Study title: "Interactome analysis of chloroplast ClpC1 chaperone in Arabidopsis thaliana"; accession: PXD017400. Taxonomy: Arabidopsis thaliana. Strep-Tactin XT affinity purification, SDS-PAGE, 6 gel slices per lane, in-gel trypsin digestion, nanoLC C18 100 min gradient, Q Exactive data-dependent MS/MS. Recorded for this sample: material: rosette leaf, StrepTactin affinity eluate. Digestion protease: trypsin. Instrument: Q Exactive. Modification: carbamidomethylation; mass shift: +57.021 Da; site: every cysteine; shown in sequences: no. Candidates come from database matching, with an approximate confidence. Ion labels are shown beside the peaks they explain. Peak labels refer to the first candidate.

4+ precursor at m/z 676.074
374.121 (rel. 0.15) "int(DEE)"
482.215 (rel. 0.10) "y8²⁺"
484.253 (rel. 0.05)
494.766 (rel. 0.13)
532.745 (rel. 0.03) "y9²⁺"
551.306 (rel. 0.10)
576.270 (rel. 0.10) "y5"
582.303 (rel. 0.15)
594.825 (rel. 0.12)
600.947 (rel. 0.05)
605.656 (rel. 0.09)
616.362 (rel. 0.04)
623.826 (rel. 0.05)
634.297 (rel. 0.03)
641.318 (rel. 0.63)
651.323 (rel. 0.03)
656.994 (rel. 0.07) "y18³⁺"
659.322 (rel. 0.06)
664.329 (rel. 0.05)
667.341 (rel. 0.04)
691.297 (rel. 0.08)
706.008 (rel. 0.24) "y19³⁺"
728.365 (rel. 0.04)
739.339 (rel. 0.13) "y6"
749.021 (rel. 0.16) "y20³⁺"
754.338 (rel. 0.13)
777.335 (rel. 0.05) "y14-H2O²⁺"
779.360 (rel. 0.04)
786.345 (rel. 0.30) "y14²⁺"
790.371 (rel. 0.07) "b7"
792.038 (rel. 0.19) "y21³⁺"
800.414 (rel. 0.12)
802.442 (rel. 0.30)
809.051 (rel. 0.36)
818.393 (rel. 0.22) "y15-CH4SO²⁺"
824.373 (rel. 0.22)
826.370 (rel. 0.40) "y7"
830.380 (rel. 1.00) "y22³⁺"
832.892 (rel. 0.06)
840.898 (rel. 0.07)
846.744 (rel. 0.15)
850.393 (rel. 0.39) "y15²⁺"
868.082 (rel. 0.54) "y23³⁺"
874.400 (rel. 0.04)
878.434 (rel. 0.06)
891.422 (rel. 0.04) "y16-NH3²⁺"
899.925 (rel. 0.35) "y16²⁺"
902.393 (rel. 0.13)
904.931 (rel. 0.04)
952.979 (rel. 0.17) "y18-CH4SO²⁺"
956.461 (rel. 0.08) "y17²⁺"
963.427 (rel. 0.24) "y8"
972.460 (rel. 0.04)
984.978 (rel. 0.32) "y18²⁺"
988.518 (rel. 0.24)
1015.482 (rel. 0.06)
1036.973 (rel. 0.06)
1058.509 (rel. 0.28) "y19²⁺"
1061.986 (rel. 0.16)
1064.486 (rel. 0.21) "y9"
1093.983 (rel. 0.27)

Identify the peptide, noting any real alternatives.
VLDEEFGIVKGTM(ox)TTTHSYTGDQR
ID confidence: confident
Other candidates: none in contention

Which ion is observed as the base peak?
That's y22³⁺ at m/z 830.380, in other words the last 22 residues (DEEFGIVKGTMTTTHSYTGDQR), charge 3+.

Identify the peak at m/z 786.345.
The ion y14²⁺ gives the peak at m/z 786.345; it corresponds to the last 14 residues (GTMTTTHSYTGDQR), charge 2+.

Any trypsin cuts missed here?
1 missed, following K10.

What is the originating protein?
Glyceraldehyde-3-phosphate dehydrogenase GAPB, chloroplastic (GAPB, P25857), residues 246 to 269; it is shared, with other genes numbering 2.